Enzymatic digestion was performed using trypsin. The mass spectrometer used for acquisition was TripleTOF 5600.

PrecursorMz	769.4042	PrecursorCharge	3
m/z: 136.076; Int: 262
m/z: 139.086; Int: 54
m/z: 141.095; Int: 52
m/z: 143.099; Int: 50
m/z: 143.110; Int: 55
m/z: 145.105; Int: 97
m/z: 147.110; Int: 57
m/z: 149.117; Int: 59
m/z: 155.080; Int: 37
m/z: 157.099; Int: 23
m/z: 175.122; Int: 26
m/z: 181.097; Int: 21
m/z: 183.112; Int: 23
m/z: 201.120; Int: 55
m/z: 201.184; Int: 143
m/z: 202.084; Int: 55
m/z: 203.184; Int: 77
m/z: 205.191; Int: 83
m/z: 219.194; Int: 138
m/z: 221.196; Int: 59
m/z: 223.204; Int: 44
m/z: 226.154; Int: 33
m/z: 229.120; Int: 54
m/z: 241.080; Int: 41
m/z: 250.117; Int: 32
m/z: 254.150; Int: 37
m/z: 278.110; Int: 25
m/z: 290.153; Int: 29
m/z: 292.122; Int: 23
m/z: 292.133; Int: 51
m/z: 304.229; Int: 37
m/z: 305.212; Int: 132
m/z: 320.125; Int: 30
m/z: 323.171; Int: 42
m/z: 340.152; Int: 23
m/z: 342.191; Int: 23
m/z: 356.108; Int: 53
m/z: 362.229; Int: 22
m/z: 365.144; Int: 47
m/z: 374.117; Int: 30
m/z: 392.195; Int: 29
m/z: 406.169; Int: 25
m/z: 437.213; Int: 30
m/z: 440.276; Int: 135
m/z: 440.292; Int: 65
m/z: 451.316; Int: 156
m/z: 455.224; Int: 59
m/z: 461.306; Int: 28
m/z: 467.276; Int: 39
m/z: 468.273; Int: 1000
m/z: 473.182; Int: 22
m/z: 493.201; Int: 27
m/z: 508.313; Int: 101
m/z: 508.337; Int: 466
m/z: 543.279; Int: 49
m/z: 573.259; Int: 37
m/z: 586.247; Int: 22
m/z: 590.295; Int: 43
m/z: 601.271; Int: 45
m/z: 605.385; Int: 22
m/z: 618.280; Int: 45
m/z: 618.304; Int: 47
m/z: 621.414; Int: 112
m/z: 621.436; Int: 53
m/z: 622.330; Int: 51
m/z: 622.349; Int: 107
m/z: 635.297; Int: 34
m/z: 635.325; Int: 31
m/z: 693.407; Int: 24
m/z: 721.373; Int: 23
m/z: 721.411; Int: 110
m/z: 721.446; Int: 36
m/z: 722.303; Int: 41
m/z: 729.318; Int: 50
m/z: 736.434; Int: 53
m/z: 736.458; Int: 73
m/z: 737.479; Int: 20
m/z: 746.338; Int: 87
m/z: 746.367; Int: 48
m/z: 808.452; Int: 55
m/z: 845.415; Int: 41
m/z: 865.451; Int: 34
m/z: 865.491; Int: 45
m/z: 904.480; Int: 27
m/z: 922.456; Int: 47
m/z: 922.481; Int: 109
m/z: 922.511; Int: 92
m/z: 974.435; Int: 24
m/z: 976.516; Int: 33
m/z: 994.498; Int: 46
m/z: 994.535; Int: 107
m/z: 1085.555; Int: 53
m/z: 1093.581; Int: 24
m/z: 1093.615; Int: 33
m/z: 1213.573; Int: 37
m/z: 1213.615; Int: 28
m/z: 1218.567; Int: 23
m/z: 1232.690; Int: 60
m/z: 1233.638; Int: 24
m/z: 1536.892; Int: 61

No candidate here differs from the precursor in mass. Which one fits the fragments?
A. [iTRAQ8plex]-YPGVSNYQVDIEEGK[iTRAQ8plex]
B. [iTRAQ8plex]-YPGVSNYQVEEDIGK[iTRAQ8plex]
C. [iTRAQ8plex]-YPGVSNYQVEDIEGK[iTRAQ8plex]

The peptide is [iTRAQ8plex]-YPGVSNYQVEEDIGK[iTRAQ8plex] (B). Count the b and y ions that match: 11 for A, 14 for B and 12 for C.

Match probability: 99%
Marked peaks: 136.076: imm. Y; 155.080: int(PG); 157.099: int(GV); 202.084: int(SN); 229.120: int(VE); 250.117: int(NY-CO); 254.150: int(PGV); 278.110: int(NY); 305.212: cleaved tag; 356.108: int(EED-H2O); 365.144: int(SNY); 374.117: int(EED); 406.169: int(NYQ); 440.276: a1; 451.316: y1; 455.224: int(PGVSN); 468.273: b1; 493.201: int(SNYQ); 508.337: y2; 621.414: y3; 622.349: b3; 721.411: b4; 736.458: y4; 808.452: b5; 865.491: y5; 904.480: b6-H2O; 922.481: b6; 976.516: y6-H2O; 994.535: y6; 1085.555: b7; 1093.615: y7; 1213.615: b8